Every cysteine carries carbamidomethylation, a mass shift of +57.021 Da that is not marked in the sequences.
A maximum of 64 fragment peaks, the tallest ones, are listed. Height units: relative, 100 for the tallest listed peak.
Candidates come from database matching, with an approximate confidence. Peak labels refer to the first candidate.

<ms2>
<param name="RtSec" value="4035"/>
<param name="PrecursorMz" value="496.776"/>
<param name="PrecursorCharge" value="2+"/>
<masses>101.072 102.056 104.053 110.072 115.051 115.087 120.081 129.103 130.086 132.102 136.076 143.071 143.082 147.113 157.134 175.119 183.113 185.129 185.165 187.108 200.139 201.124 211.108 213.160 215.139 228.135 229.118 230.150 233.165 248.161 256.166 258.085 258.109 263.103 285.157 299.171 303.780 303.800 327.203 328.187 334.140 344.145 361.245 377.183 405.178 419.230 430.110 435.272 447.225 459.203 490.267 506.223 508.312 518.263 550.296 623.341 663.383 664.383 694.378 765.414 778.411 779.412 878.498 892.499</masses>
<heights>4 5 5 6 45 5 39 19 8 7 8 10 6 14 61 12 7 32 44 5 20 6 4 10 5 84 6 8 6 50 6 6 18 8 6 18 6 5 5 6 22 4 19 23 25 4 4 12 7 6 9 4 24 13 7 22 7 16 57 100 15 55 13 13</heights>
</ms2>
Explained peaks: 765.414 -> y_7; 228.135 -> b_2; 157.134 -> internal LA-CO; 694.378 -> y_6; 248.161 -> y_2; 115.051 -> b_1; 120.081 -> immonium F; 185.129 -> internal LA; 405.178 -> internal AADF; 508.312 -> y_4; 623.341 -> y_5; 334.140 -> internal ADF; 200.139 -> a_2; 361.245 -> y_3; 129.103 -> y_1-H2O; 299.171 -> b_3; 258.109 -> internal AAD; 147.113 -> y_1; 878.498 -> y_8; 230.150 -> y_2-H2O; 263.103 -> internal DF; 130.086 -> y_1-NH3; 447.225 -> internal ADFI; 256.166 -> internal LAA; 143.082 -> internal AA; 115.087 -> internal AA-CO; 215.139 -> internal IT
Sequences that fit:
1) [+43.0058]-ALAADFITK: 90%
Modified residues: carbamylation on the N-terminus
Bonds covered: 8 of 8
Precursor neutral mass: 991.537 Da

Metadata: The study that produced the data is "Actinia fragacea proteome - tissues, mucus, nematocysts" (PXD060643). Sample origin: Actinia fragacea. Sample details: extract: SDT buffer protein extract, trypsin digest. Digestion enzyme: trypsin. Fragmentation was carried out by HCD, with Q Exactive HF as the instrument.